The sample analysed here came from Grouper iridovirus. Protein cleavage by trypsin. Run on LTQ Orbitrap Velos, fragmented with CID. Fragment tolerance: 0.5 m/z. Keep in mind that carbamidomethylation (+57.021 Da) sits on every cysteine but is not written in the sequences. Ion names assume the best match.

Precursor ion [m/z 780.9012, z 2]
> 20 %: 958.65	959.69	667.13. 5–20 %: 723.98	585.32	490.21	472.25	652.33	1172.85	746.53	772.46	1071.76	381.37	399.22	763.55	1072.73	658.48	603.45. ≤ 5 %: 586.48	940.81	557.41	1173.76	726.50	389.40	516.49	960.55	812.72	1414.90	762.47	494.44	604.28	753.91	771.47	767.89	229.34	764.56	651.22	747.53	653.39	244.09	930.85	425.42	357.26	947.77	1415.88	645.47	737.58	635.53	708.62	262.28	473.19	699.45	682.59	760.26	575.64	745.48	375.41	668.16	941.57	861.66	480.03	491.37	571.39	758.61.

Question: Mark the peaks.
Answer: 516.49 (y4) | 645.47 (y5) | 746.53 (y6) | 958.65 (y8) | 1071.76 (y9) | 1172.85 (y10) | 667.13 (y11 2+) | 229.34 (b2) | 389.40 (b3) | 490.21 (b4) | 603.45 (b5) | 1414.90 (b12) | 472.25 (b4-H2O) | 585.32 (b5-H2O) | 473.19 (b4-H2O isotope) | 491.37 (b4 isotope) | 586.48 (b5-H2O isotope) | 747.53 (y6 isotope) | 959.69 (y8 isotope) | 1072.73 (y9 isotope) | 1415.88 (b12 isotope)

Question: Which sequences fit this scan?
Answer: {"DICTLPDTEKQIK": "99%"}